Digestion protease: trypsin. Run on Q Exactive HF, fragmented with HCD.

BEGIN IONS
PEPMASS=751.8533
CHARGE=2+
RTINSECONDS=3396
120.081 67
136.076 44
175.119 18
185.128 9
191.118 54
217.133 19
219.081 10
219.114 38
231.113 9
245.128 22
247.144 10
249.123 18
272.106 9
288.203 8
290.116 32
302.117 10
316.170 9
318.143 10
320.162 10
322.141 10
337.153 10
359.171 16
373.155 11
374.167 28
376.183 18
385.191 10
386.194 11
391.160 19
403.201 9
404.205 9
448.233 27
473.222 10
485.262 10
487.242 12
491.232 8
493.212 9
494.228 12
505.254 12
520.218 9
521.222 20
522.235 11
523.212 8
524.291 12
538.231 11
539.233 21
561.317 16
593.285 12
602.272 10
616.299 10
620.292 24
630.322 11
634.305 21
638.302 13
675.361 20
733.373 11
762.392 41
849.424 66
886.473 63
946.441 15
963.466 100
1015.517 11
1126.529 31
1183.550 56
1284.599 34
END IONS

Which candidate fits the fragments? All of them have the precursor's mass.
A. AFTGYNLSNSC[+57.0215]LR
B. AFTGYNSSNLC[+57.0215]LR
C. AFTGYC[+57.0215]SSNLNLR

B, peptide AFTGYNSSNLC[+57.0215]LR. b and y ions that find a matching peak: 10 for A, 13 for B and 8 for C.

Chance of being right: 0.99
Fragment matches:
  120.081 immonium F
  136.076 immonium Y
  175.119 y1
  191.118 a2
  219.114 b2
  231.113 int. FT-H2O
  249.123 int. FT
  288.203 y2
  320.162 b3
  322.141 int. TGY
  359.171 b4-H2O
  448.233 y3
  522.235 b5-H2O
  561.317 y4
  675.361 y5
  762.392 y6
  849.424 y7
  946.441 y8-NH3
  963.466 y8
  1126.529 y9
  1183.550 y10
  1284.599 y11